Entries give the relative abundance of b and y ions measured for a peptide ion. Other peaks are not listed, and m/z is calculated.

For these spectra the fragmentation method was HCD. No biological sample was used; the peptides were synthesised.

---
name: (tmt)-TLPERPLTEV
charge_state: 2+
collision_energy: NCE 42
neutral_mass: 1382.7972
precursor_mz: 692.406
MZ: [118.086,247.129,331.218,348.177,413.753,444.302,461.261,462.279,518.821,541.355,558.313,569.345,633.866,670.397,714.414,826.498,843.457,940.510,1053.594]
I: [2,2,75,10,16,100,1,3,2,2,14,5,7,30,12,1,1,29,12]
assignment: ["y1+","y2+","b1+","y3+","b5++","b2+","y4+","b6++","b7++","b3+","y5+","b8++","b9++","b4+","y6+","b5+","y7+","y8+","y9+"]

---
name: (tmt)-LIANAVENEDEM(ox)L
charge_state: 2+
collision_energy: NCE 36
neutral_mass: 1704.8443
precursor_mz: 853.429
MZ: [132.102,279.137,343.254,456.338,527.375,641.418,712.456,811.524,940.567,1054.609,1183.652,1298.679,1427.722]
I: [2,29,40,35,28,54,100,61,33,8,7,8,3]
assignment: ["y1+","y2+","b1+","b2+","b3+","b4+","b5+","b6+","b7+","b8+","b9+","b10+","b11+"]

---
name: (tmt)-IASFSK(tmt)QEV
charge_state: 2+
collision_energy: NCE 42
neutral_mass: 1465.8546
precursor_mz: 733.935
MZ: [343.254,414.291,501.323,546.845,610.874,648.392,675.395,732.445,735.424,819.477,966.546,1053.578,1124.615]
I: [100,56,46,17,16,25,12,17,18,21,9,14,24]
assignment: ["b1+","b2+","b3+","b6++","b7++","b4+","b8++","y4+","b5+","y5+","y6+","y7+","y8+"]